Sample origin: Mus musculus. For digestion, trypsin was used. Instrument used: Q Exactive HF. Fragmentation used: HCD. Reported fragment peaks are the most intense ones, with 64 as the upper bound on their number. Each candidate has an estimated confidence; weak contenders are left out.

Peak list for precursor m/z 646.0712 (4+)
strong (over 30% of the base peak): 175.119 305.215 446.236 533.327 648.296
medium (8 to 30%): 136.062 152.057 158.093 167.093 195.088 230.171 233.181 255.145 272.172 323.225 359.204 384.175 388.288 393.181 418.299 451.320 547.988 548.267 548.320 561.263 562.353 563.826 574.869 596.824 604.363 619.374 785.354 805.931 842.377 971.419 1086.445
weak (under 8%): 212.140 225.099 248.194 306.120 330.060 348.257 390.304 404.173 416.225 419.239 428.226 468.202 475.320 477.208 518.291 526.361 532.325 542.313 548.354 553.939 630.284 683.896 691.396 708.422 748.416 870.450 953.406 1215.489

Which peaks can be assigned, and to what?
446.236 y4, 648.296 y6, 533.327 b2, 175.119 y1, 305.215 intact tag, 255.145 y2-NH3, 562.353 b5^2, 561.263 y5, 418.299 b1, 604.363 b3, 272.172 y2, 842.377 y8, 805.931 b9^2, 971.419 y9, 195.088 int GH, 384.175 y7-H2O^2, 619.374 b6^2, 167.093 int GH-CO, 785.354 y7, 393.181 y7^2, 1086.445 y10, 158.093 y1-NH3, 359.204 y3, 683.896 b7^2, 477.208 y9-H2O^2, 390.304 a1, 953.406 y9-H2O, 428.226 y4-H2O, 748.416 b8^2, 225.099 int HS, 630.284 y6-H2O, 691.396 b4, 1215.489 y11, 870.450 b10^2

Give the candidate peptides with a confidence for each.
(tmtpro)-IDASK(tmtpro)NEEDEGHSN(deam)SSPR
How sure: 99%

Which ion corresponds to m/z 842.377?
m/z 842.377: y8, the last 8 residues (GHSNSSPR), charge 1+.

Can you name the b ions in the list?
b1, b2, b3, b4, b5, b6, b7, b8, b9 and b10.